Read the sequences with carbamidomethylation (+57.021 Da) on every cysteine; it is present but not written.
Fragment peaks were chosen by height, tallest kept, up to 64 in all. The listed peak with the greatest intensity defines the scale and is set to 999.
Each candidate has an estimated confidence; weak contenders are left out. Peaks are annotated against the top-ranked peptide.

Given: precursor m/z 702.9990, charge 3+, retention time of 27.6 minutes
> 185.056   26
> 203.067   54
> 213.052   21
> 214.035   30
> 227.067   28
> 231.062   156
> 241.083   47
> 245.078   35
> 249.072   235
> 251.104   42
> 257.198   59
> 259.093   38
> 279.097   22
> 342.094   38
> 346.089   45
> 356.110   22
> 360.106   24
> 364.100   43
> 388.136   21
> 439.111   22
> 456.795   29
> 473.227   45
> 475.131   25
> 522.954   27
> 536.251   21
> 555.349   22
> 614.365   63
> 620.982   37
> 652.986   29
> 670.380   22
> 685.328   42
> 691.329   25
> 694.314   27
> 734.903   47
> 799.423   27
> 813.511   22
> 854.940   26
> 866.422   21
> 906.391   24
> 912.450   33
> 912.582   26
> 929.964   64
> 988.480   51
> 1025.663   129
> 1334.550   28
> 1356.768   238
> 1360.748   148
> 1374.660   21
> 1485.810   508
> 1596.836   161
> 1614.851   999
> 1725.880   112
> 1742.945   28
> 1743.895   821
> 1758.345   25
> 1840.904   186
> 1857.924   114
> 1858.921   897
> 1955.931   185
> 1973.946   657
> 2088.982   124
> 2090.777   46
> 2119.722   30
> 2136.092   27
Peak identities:
  185.056 int SD-H2O
  203.067 int SD
  227.067 int DE-H2O
  231.062 y2-H2O
  241.083 int EE-H2O
  245.078 int DE
  249.072 y2
  257.198 b2
  259.093 int EE
  342.094 int EDD-H2O
  346.089 y3-H2O
  360.106 int EDD
  364.100 y3
  388.136 int EEE
  456.795 b7++
  475.131 y4-H2O
  614.365 b10++
  799.423 b13-NH3++
  813.511 b6
  912.582 b7
  929.964 b15++
  1025.663 b8
  1356.768 b11
  1485.810 b12
  1596.836 b13-H2O
  1614.851 b13
  1725.880 b14-H2O
  1743.895 b14
  1840.904 b15-H2O
  1858.921 b15
  1955.931 b16-H2O
  1973.946 b16
Assignment: KKHKKYVISDEEEEDDD (confident, 99%)
Mods: none; Theoretical neutral mass: 2105.9753 Da; Share of listed intensity explained: 83%; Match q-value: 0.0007; Organism: Homo sapiens

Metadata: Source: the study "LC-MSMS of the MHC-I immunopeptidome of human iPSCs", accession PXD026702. Sample source (organism): Homo sapiens. Recorded for this sample: strain: Fibro-iPSC; material: cells; treatment: untreated; extract: MHC class I immunoprecipitation (W6/32). Was there a digestion step? No, the peptides were measured without protease treatment. The instrument used was Q Exactive HF.